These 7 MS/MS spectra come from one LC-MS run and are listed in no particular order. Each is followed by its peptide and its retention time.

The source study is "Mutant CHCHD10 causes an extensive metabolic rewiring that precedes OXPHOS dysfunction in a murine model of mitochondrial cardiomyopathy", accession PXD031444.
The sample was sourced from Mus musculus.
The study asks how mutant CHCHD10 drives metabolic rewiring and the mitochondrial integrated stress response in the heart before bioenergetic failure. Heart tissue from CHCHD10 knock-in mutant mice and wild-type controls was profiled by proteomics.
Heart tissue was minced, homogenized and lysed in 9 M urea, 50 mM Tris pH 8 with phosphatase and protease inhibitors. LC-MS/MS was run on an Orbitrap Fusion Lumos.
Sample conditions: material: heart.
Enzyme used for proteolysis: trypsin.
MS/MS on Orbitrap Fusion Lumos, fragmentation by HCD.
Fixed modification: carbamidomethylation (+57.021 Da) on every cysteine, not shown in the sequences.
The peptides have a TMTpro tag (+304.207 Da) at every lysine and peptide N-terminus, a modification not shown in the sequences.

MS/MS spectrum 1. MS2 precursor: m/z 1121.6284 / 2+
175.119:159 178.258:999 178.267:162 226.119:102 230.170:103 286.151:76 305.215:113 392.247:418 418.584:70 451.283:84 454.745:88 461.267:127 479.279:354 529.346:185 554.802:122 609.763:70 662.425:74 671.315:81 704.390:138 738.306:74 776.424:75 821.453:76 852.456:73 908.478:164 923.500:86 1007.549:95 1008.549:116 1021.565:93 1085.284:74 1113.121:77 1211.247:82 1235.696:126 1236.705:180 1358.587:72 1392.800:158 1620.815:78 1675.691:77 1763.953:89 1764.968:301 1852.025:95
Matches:
* SSPQFGVTLVTYELLQR (99%)
Peak identities: 175.119 (y1 +R), 529.346 (y4 +LLQ), 821.453 (y6 +YE), 1021.565 (y8 +VT), 1235.696 (y10 +TL), 1763.953 (y15), 392.247 (b1 +S), 479.279 (b2 +S), 704.390 (b4 +PQ), 908.478 (b6 +FG), 1007.549 (b7 +V), 286.151 (y2-NH3), 461.267 (b2-H2O), 451.283 (a2), 1113.121 (prec-NH3++), 305.215 (cleaved tag), 1008.549 (b7 M+1), 1236.705 (y10 M+1)
Eluted at 103.8 min

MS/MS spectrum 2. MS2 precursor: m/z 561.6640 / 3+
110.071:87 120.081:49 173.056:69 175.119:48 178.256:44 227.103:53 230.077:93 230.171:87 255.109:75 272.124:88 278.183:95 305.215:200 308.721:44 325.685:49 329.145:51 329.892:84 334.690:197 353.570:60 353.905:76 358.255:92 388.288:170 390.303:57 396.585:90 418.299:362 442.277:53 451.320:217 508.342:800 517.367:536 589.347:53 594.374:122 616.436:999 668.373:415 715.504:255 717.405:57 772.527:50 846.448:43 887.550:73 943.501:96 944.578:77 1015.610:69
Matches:
* LVVVGDGACGK (99%)
Peak identities: 451.320 (y1 +K), 508.342 (y2 +G), 668.373 (y3 +C), 334.690 (y3++), 418.299 (b1 +L), 517.367 (b2 +V), 616.436 (b3 +V), 715.504 (b4 +V), 772.527 (b5 +G), 887.550 (b6 +D), 944.578 (b7 +G), 1015.610 (b8 +A), 390.303 (a1), 173.056 (int(GD)), 230.077 (int(GDG)), 272.124 (int(VGD)), 329.145 (int(VGDG)), 305.215 (cleaved tag)
Eluted at 54.2 min

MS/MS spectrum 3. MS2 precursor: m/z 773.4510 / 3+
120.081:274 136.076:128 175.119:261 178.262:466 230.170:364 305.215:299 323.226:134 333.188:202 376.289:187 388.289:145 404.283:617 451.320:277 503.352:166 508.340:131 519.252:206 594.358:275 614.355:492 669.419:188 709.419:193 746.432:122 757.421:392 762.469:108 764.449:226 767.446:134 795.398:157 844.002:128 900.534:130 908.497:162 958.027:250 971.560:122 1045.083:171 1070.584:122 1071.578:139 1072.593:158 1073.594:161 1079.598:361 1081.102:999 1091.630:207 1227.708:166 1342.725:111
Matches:
* VVSSSIVDKYIGESAR (90%)
Peak identities: 175.119 (y1 +R), 333.188 (y3 +SA), 519.252 (y5 +GE), 795.398 (y7 +YI), 1227.708 (y8 +K), 614.355 (y8++), 1342.725 (y9 +D), 908.497 (y14++), 958.027 (y15++ +V), 404.283 (b1 +V), 503.352 (b2 +V), 764.449 (b5 +SSS), 1091.630 (b8 +IVD), 762.469 (b9++ +K), 844.002 (b10++ +Y), 746.432 (b5-H2O), 376.289 (a1), 767.446 (prec-H2O+++), 136.076 (immonium Y), 305.215 (cleaved tag)
Eluted at 70.2 min

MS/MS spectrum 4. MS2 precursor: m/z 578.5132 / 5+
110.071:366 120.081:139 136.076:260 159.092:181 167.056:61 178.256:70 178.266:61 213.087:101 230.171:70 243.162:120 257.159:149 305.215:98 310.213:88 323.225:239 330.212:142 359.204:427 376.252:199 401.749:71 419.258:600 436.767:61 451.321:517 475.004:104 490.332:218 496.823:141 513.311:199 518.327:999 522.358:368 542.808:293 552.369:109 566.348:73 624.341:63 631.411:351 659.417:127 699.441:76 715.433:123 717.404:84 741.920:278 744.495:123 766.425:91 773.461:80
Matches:
* NVIIWGNHSSTQYPDVNHAK (99%)
Peak identities: 451.321 (y1 +K), 522.358 (y2 +A), 659.417 (y3 +H), 330.212 (y3++), 773.461 (y4 +N), 436.767 (y5++ +V), 542.808 (y7++ +PD), 624.341 (y8++ +Y), 419.258 (b1 +N), 518.327 (b2 +V), 631.411 (b3 +I), 744.495 (b4 +I), 490.332 (a2), 213.087 (int(PD)), 110.071 (immonium H), 136.076 (immonium Y), 159.092 (immonium W), 305.215 (cleaved tag)
Eluted at 52.2 min

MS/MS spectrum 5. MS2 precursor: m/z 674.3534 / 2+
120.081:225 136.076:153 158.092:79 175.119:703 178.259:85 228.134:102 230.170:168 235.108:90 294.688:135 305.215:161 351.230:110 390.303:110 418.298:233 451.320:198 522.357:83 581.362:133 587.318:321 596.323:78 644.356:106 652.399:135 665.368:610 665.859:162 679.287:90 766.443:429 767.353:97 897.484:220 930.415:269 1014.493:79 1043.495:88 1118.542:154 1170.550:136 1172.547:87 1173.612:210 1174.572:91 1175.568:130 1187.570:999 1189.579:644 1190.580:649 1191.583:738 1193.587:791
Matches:
* LYANMFER (90%)
Peak identities: 175.119 (y1 +R), 767.353 (y6), 930.415 (y7 +Y), 418.298 (b1 +L), 581.362 (b2 +Y), 652.399 (b3 +A), 766.443 (b4 +N), 897.484 (b5 +M), 158.092 (y1-NH3), 679.287 (y5-NH3), 390.303 (a1), 120.081 (immonium F), 136.076 (immonium Y), 305.215 (cleaved tag)
Eluted at 63.9 min

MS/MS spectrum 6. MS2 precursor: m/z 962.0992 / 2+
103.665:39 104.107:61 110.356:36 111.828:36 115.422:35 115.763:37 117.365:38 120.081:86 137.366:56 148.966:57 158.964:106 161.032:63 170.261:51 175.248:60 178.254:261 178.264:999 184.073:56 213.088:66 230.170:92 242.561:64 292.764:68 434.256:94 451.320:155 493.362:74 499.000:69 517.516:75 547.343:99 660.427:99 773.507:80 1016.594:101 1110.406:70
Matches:
* ELIINEILVMK (99%)
Peak identities: 451.320 (y1 +K), 434.256 (b1 +E), 547.343 (b2 +L), 660.427 (b3 +I), 773.507 (b4 +I), 1016.594 (b6 +NE)
Eluted at 111.9 min

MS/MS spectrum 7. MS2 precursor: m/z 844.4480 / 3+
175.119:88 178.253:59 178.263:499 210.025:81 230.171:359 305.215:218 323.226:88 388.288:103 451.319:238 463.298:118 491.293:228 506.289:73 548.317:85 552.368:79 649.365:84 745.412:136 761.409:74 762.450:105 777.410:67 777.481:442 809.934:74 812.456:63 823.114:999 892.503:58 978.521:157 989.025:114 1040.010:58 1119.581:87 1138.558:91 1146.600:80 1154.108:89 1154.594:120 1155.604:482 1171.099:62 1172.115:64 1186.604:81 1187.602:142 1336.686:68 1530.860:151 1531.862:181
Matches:
* WGTLTDCVVM[+15.9949]RDPQTK (99%)
Peak identities: 451.319 (y1 +K), 552.368 (y2 +T), 777.481 (y4 +PQ), 892.503 (y5 +D), 777.410 (y10++), 491.293 (b1 +W), 548.317 (b2 +G), 649.365 (b3 +T), 762.450 (b4 +L), 978.521 (b6 +TD), 1138.558 (b7 +C), 1336.686 (b9 +VV), 745.412 (y10-CH4SO++), 463.298 (a1), 823.114 (prec-CH4SO+++), 305.215 (cleaved tag)
Eluted at 60.5 min